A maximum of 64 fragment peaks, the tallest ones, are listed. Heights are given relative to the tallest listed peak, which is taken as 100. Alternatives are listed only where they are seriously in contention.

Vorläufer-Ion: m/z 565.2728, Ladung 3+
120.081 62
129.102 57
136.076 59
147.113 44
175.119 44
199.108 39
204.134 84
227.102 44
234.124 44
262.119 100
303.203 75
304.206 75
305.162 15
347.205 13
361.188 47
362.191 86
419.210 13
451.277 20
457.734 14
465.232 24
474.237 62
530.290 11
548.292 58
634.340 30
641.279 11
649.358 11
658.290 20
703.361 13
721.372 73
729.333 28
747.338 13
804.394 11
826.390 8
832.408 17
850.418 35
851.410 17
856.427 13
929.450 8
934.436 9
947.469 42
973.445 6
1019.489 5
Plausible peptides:
- AGGFQGTGAPESGSETLK	90%
Calculated mass: 1692.7955 Da; Precursor error: +0.6 ppm; Share of listed intensity explained: 47%; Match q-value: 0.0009; Protein match: Sal-like protein 4 (Sall4, Q8BX22); Observed mass: 1692.797 Da; Order taken from the database: A1-A9, G13-L17
Ions assigned: 120.08 [immonium F] | 129.10 [y1-H2O+] | 147.11 [y1+] | 262.12 [internal GGF] | 361.19 [y7++] | 465.23 [y9-H2O++] | 474.24 [y9++] | 634.34 [y6+] | 658.29 [b8-H2O+] | 703.36 [y7-H2O+] | 721.37 [y7+] | 729.33 [b9-H2O+] | 747.34 [b9+] | 826.39 [b10-H2O+] | 832.41 [y8-H2O+] | 850.42 [y8+] | 929.45 [y9-H2O+] | 947.47 [y9+] | 973.45 [b11+]

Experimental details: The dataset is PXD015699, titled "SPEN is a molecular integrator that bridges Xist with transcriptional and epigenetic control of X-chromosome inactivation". Sample from Mus musculus. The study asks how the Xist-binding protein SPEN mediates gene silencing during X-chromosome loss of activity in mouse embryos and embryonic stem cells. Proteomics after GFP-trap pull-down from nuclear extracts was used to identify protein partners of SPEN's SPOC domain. Sample details: material: nuclear extract; extract: GFP-trap immunoprecipitate. Cleaved with trypsin. Measured on Q Exactive HF-X (HCD).